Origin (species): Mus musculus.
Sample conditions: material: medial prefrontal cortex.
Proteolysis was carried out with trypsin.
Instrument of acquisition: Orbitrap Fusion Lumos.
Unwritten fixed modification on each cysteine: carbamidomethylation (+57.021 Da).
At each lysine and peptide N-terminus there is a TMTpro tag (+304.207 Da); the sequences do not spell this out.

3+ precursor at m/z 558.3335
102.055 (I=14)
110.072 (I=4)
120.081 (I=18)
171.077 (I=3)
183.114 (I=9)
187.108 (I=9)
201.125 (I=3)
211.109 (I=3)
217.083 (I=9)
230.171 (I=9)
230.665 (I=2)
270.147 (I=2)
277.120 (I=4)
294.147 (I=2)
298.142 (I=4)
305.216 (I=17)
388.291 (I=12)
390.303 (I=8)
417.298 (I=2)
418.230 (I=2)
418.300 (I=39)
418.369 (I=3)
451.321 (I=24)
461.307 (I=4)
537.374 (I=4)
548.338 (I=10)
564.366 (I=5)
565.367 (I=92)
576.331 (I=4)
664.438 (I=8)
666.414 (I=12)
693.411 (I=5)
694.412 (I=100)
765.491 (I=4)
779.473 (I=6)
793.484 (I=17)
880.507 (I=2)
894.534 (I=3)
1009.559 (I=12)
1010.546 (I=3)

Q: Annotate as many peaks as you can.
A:
ion	m/z
imm(E)	102.055
imm(F)	120.081
internal-VT-H2O	183.114
internal-VT	201.125
internal-TD	217.083
internal-FE	277.120
cleaved tag	305.216
a(1)	390.303
b(1)	418.300
y(1)	451.321
a(2)	537.374
y(2)-NH3	548.338
b(2)	565.367
y(3)	664.438
a(3)	666.414
b(3)	694.412
a(4)	765.491
y(4)	779.473
b(4)	793.484
y(5)	880.507
b(5)	894.534
b(6)	1009.559

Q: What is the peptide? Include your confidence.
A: LFEVTDVNK
Confidence: very strong, 99%

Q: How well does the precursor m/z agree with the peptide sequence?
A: +5.6 ppm, based on a calculated m/z of 558.3304.

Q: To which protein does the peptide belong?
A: IQ motif and SEC7 domain-containing protein 3 (Iqsec3, Q3TES0), residues 880 to 888.

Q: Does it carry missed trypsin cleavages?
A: No, none.